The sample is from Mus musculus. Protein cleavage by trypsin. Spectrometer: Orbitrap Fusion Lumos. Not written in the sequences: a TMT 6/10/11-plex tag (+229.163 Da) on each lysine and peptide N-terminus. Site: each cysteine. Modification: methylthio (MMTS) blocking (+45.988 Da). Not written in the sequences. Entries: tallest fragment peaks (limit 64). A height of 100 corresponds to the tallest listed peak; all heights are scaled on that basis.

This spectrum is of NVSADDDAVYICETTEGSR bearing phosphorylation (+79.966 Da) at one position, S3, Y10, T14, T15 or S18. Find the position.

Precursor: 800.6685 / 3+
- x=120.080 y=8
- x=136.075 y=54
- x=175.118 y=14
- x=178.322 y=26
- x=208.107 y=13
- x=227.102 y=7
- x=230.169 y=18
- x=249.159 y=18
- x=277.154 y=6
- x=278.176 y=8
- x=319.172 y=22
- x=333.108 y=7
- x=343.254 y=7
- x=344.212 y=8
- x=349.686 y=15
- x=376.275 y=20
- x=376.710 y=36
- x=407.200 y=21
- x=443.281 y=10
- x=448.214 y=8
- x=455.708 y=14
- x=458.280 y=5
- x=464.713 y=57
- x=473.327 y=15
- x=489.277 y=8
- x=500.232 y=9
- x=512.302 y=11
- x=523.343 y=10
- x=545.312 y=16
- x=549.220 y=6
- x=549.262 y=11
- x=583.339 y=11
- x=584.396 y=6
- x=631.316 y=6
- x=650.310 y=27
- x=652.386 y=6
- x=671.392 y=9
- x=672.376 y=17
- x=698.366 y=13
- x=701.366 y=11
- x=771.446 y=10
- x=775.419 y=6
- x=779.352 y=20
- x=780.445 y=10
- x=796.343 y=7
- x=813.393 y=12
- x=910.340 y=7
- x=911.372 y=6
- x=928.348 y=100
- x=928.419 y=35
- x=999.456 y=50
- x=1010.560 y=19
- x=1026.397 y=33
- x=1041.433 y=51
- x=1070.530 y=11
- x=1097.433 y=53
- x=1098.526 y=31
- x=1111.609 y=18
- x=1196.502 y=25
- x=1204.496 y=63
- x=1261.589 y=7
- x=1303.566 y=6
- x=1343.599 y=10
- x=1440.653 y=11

site: S3 | peptide: NVS[+79.9663]ADDDAVYICETTEGSR. Placement on S3 fits b7 at 1026.397, b8 at 1097.433 and y10 at 1204.496; placement on Y10 does not. Evidence: y8 at 928.348, b8 at 1097.433 and y10 at 1204.496. Fits S3. Does not fit T14. The observation of y8 at 928.348, b8 at 1097.433 and y10 at 1204.496 is consistent with S3 and inconsistent with T15.

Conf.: very strong
Marked peaks:
imm Y: 136.075
y1: 175.118
cleaved tag: 230.169
YI-CO internal: 249.159
YI internal: 277.154
y3: 319.172
b1: 344.212
b2: 443.281
y4: 448.214
b3-H3PO4: 512.302
y5: 549.262
b4-H3PO4: 583.339
y6: 650.310
b5-H3PO4: 698.366
y7: 779.352
b5: 796.343
b6-H3PO4: 813.393
y8-H2O: 910.340
b6: 911.372
y8: 928.348
b7-H3PO4: 928.419
b8-H3PO4: 999.456
b7: 1026.397
y9: 1041.433
b8: 1097.433
b9-H3PO4: 1098.526
b9: 1196.502
y10: 1204.496
b10-H3PO4: 1261.589
y11: 1303.566